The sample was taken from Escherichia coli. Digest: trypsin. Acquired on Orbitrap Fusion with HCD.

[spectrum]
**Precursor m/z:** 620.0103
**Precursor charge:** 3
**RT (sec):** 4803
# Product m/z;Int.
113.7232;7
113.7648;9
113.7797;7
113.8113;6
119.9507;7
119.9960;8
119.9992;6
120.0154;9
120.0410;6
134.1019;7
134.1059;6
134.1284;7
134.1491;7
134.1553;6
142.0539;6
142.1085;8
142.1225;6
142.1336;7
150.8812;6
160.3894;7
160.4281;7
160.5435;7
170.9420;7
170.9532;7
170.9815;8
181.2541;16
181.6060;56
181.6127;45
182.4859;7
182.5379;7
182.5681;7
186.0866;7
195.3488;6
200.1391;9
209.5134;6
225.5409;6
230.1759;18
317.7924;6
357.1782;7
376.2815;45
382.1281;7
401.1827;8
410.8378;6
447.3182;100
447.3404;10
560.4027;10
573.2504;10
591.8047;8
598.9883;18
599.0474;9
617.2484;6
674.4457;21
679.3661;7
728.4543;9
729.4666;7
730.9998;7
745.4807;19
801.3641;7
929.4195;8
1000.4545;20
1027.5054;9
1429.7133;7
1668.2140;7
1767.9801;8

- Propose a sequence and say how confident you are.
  {"ISDEQLDQAIANIAK[TMT6plex]": "confident, 99%"}

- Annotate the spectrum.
  int QLD = 357.1782 | y1 = 376.2815 | y2 = 447.3182 | y3 = 560.4027 | b5 = 573.2504 | y4 = 674.4457 | y5-NH3 = 728.4543 | y5 = 745.4807 | b7 = 801.3641 | b8 = 929.4195 | b9 = 1000.4545

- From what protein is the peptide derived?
  Chaperone SurA (surA, P0ABZ8), residues 91 to 105.

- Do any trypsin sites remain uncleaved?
  It has none.

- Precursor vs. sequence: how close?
  Theoretical m/z = 620.0088, thus error = +2.4 ppm.

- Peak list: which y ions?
  y1, y2, y3, y4 and y5.